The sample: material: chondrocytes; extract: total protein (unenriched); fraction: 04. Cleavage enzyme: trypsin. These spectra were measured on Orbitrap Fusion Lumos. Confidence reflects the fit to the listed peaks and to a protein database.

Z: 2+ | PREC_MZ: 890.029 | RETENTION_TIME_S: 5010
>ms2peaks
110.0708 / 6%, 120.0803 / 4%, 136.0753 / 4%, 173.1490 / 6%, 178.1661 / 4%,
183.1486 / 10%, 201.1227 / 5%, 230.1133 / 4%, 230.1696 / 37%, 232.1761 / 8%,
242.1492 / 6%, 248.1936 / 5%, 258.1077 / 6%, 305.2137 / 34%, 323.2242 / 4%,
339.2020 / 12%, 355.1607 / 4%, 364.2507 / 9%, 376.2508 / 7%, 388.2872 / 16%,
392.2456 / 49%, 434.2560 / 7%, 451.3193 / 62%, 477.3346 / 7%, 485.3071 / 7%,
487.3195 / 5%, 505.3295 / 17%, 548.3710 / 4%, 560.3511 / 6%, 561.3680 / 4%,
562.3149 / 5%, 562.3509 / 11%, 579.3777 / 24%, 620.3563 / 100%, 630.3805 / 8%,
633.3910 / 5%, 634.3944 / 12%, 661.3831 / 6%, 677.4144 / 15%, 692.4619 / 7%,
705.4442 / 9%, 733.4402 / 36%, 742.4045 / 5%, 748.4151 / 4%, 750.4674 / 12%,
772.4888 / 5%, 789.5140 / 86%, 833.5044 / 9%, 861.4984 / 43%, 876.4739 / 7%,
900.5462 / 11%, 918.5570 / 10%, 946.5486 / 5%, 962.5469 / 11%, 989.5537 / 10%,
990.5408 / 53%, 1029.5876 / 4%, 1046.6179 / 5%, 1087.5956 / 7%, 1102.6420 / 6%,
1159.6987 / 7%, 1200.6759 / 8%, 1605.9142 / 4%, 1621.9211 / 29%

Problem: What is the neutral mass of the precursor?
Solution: Multiplying (m/z − 1.00728) by 2 gives a neutral mass of 1778.043 Da.

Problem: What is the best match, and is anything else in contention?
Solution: [+304.2071]-SIDLQEPLQK[+304.2071]
Probability: 0.99

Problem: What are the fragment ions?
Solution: b3 at 620.3563, y4 at 789.5140, y1 at 451.3193, b6 at 990.5408, b1 at 392.2456, b5 at 861.4984, b4 at 733.4402, tag ion at 305.2137, y2 at 579.3777, b2 at 505.3295, int PLQ at 339.2020, y2-NH3 at 562.3509, y5-H2O at 900.5462, a6 at 962.5469, y5 at 918.5570, a5 at 833.5044, a1 at 364.2507, a4 at 705.4442, b8 at 1200.6759, y3 at 692.4619, a2 at 477.3346, b7 at 1087.5956, y7 at 1159.6987, int QE at 258.1077, int LQ at 242.1492, b2-H2O at 487.3195, y4-NH3 at 772.4888, y6 at 1046.6179, int QE-CO at 230.1133, y2-H2O at 561.3680, y6-NH3 at 1029.5876, int QEP at 355.1607

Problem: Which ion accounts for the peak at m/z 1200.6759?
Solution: Assignment for m/z 1200.6759: b8, i.e. the first 8 residues (SIDLQEPL), charge 1+.

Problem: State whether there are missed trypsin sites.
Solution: None.

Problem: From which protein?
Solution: Bifunctional UDP-N-acetylglucosamine 2-epimerase/N-acetylmannosamine kinase (Gne, Q91WG8), residues 376 to 385.

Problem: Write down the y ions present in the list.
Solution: y1, y2, y3, y4, y5, y6 and y7.